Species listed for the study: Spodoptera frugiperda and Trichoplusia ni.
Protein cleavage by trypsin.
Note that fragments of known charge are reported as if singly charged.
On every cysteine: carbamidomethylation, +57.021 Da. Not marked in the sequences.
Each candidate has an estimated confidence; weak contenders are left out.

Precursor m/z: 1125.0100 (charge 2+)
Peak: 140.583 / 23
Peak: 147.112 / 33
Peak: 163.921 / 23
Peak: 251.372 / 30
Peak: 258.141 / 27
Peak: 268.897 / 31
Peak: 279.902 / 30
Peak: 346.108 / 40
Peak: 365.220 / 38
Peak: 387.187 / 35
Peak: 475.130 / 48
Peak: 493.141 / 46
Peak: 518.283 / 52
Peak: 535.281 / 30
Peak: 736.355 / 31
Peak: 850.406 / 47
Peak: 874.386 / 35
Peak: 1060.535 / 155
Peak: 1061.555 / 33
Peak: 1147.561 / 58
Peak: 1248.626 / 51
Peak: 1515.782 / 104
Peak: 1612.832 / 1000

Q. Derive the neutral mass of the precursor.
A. 2248.005 Da, found by subtracting 1.00728 from the m/z and multiplying the difference by 2.

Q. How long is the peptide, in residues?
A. Number of residues: 21.

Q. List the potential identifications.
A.
* [Gln->pyro-Glu]-QM[Oxidation]SM[Oxidation]GSPPGLTSPLNMSIEEK [99%]

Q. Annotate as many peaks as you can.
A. 147.11 -> y1; 518.28 -> y4; 736.36 -> y6; 850.41 -> y7; 1060.54 -> y9; 1147.56 -> y10; 1248.63 -> y11; 1515.78 -> y14; 1612.83 -> y15; 346.11 -> b3; 493.14 -> b4; 258.14 -> y2-H2O; 387.19 -> y3-H2O; 475.13 -> b4-H2O; 365.22 -> internal PPGL

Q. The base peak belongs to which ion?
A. For m/z 1612.832, the assignment is y15: the last 15 residues (PPGLTSPLNMSIEEK), charge 1+.